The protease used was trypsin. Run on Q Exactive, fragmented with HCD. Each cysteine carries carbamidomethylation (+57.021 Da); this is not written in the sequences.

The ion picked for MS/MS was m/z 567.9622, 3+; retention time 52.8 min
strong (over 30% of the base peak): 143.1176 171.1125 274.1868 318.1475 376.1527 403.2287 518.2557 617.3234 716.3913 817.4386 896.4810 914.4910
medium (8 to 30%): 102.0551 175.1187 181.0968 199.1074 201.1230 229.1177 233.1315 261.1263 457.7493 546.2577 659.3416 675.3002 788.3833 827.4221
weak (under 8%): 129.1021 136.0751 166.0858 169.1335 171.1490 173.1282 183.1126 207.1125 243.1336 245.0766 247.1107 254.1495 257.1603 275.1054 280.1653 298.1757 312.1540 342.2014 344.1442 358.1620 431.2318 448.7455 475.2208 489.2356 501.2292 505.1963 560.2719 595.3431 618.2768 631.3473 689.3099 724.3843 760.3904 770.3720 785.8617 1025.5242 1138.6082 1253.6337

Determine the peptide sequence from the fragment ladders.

The precursor is at m/z 567.9622, its charge is 3+, and its neutral mass is 1700.865 Da.

In the y series, reading runs from the C-terminus and begins at water plus a proton (19.018):
y1 175.1187: +156.1009 = R
y2 274.1868: +99.0681 = V
y3 403.2287: +129.0419 = E
y4 518.2557: +115.0270 = D
y5 617.3234: +99.0677 = V
y6 716.3913: +99.0679 = V
y7 817.4386: +101.0473 = T
y8 914.4910: +97.0524 = P
Step from the last y ion to MH+: 787.38 = an unassigned stretch

With a proton (1.007) as the starting point, the b ladder from the N-terminus reads:
b2 171.1125: +170.1052 = a gap, perhaps A + V, or G + L/I
b3 318.1475: +147.0350 = M(+15.99)
b4 431.2318: +113.0843 = L/I
b5 546.2577: +115.0259 = D
b6 659.3416: +113.0839 = L/I
b7 788.3833: +129.0417 = E

From these steps alone: [170.1052 Da]M(ox)LDLEPTVVDEVR. Leu and Ile weigh the same, so both are written L.

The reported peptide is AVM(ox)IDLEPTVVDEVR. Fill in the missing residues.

AV accounts for the 170.1052 gap (calc. 170.106).
Whole peptide: calculated 1700.865 Da, measured 1700.865.

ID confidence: 99%
Interpreted peaks:
- 175.1187: y1
- 274.1868: y2
- 403.2287: y3
- 518.2557: y4
- 617.3234: y5
- 716.3913: y6
- 817.4386: y7
- 914.4910: y8
- 457.7493: y8++
- 171.1125: b2
- 318.1475: b3
- 431.2318: b4
- 546.2577: b5
- 659.3416: b6
- 788.3833: b7
- 257.1603: y2-NH3
- 501.2292: y4-NH3
- 896.4810: y8-H2O
- 448.7455: y8-H2O++
- 1025.5242: y9-H2O
- 1138.6082: y10-H2O
- 1253.6337: y11-H2O
- 254.1495: b3-CH4SO
- 595.3431: b6-CH4SO
- 724.3843: b7-CH4SO
- 770.3720: b7-H2O
- 143.1176: a2
- 631.3473: a6
- 760.3904: a7
- 173.1282: int TV-CO
- 181.0968: int PT-H2O
- 183.1126: int TV-H2O
- 199.1074: int PT
- 201.1230: int TV
- 229.1177: int ID
- 233.1315: int M(ox)I-CO
- 243.1336: int LE
- 245.0766: int DE
- 247.1107: int VM(ox)
- 261.1263: int M(ox)I
- 280.1653: int PTV-H2O
- 298.1757: int PTV
- 342.2014: int IDL
- 344.1442: int VDE
- 358.1620: int DLE
- 376.1527: int M(ox)ID
- 475.2208: int VM(ox)ID
- 489.2356: int M(ox)IDL
- 102.0551: Imm-E